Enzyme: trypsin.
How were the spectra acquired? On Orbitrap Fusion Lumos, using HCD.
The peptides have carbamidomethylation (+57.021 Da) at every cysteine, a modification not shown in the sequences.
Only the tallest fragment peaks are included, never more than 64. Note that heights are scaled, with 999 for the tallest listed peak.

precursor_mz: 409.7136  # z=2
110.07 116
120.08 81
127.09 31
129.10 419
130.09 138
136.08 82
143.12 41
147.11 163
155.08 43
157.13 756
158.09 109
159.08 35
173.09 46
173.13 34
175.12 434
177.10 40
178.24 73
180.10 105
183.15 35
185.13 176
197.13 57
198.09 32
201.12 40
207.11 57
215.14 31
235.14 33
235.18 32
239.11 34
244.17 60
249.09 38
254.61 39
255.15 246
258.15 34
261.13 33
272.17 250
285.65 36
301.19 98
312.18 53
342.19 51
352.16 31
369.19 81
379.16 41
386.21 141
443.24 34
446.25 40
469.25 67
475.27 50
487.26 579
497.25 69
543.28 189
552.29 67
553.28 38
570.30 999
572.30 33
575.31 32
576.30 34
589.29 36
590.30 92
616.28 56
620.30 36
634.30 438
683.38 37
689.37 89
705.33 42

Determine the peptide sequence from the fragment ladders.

A neutral mass of 817.413 Da follows from the precursor at m/z 409.7136 with charge 2+.

y ions, from the C-terminus, starting at water plus a proton (19.018):
y1 175.12: +156.10 = R
y2 272.17: +97.05 = P
y3 386.21: +114.04 = N
y4 487.26: +101.05 = T
y5 634.30: +147.04 = M(+15.99)
How far from the last y ion to MH+? 184.12 = tentatively A + L/I, order unknown

These steps get as far as (184.12 Da)M(+15.99)TNPR, leaving the gaps open.

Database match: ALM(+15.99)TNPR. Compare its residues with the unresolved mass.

Gap 184.12 -> AL (184.121)
The whole peptide comes to 817.412 Da, against 817.413 measured.

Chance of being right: 99%
Fragment ions: 570.30 (y5-CH4SO); 157.13 (a2); 487.26 (y4); 634.30 (y5); 175.12 (y1); 272.17 (y2); 255.15 (y2-NH3); 185.13 (b2); 386.21 (y3); 158.09 (y1-NH3); 369.19 (y3-NH3); 469.25 (y4-H2O); 249.09 (internal M(+15.99)T); 683.38 (y6-CH4SO); 261.13 (internal LM(+15.99))